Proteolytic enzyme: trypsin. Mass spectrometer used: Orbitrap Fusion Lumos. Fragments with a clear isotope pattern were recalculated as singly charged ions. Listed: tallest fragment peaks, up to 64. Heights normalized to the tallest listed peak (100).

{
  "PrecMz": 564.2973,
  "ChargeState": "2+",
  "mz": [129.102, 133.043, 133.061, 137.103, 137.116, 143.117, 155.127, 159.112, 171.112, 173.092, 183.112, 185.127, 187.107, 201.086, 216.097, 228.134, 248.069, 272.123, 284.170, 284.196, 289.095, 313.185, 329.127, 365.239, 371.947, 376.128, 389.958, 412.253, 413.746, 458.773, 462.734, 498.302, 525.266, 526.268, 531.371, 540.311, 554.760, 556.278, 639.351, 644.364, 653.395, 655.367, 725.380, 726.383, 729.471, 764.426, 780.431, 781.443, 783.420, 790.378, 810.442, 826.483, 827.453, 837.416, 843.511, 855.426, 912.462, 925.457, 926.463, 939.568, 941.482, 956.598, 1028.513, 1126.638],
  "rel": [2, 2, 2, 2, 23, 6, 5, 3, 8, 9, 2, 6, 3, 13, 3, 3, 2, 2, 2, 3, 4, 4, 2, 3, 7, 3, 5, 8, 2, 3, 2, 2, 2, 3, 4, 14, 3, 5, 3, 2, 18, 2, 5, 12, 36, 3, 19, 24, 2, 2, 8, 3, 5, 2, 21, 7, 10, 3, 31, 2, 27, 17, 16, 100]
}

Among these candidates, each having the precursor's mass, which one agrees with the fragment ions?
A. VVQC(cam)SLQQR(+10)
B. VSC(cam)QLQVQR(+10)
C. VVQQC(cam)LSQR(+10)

Answer B: VSC(cam)QLQVQR(+10). b and y ions matched to peaks: 3 for A, 8 for B and 3 for C.

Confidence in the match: 99%
Fragment assignments: 133.043 is C(cam) immonium, 159.112 is a2, 185.127 is y1, 187.107 is b2, 313.185 is y2, 329.127 is b3-18, 376.128 is int. SC(cam)Q, 412.253 is y3, 462.734 is y7-17(2+), 540.311 is y4, 653.395 is y5, 764.426 is y6-17, 925.457 is b8-18, 941.482 is y7, 1028.513 is y8